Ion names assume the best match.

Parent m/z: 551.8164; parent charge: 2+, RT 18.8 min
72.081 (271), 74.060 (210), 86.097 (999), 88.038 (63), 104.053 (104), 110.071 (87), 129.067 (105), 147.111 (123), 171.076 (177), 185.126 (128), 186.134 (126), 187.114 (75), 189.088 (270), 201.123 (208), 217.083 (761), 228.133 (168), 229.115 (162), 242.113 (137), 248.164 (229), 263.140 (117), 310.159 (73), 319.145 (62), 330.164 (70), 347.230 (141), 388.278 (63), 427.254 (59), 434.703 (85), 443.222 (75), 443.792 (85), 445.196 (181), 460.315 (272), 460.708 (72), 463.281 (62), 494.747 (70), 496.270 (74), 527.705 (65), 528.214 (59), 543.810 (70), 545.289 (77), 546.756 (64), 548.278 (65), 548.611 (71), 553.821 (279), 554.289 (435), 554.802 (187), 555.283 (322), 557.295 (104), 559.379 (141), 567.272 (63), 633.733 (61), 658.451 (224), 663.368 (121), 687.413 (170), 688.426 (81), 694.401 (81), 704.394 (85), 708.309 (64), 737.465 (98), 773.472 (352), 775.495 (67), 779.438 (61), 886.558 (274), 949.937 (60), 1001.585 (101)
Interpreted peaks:
ion	m/z
y1	147.111
y2	248.164
y3	347.230
y4	460.315
y5	559.379
y6	658.451
y7	773.472
y8	886.558
y8++	443.792
y9	1001.585
b2	217.083
b3	330.164
b4	445.196
a1	74.060
a2	189.088
internal VT	201.123
internal LDVV	427.254
imm V	72.081
imm L/I	86.097
Candidate sequences:
#1 TDLDVVLVTK - 0.99
Modified residues: none | Elemental formula: C49H87N11O17 | Monoisotopic mass: 1101.6281 Da | Explained intensity: 50% | Bond coverage: 9 of 9 | Source protein: PhoH family protein (PP_1291, Q88NC1) | Protein positions: 133-142 | Organism: Pseudomonas putida | Precursor neutral mass: 1101.618 Da | Order taken from the database: none

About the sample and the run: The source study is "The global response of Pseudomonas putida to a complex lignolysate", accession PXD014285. The sample was prepared from Pseudomonas putida KT2440. Conditions of this sample: strain: KT2440; material: cell pellet; time: 10 hours. The digesting enzyme was trypsin. Measured on 6550 iFunnel Q-TOF LC/MS.